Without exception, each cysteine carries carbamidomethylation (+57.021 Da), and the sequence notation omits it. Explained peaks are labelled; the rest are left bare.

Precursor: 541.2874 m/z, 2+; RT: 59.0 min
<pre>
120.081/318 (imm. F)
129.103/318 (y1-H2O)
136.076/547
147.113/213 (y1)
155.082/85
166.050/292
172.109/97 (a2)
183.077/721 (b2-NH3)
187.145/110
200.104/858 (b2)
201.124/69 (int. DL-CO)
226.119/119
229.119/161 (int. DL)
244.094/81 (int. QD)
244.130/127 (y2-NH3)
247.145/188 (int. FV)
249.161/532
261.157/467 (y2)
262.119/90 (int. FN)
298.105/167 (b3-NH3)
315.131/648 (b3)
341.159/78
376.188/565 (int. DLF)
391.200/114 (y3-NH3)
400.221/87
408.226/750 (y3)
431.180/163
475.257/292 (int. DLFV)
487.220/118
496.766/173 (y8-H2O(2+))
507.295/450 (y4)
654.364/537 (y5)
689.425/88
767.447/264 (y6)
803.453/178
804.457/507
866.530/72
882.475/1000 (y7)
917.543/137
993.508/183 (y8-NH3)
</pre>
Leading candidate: AQDLFVFNK (very strong)
Molecular formula: C51H76N12O14 | Theoretical neutral mass: 1080.5604 Da | Explained intensity: 74% | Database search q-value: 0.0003 | Source protein: E1-E2 ATPase, putative (PBANKA_1361600, A0A509AQP0) | Residues: 150-158 | Organism: Plasmodium berghei | Observed mass: 1080.560 Da | Order not shown by the fragments: A1-Q2

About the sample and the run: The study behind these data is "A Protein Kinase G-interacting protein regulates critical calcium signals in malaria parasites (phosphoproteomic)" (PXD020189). Taxonomy: Plasmodium berghei ANKA. Protease used: trypsin. MS instrument: Orbitrap Fusion Lumos.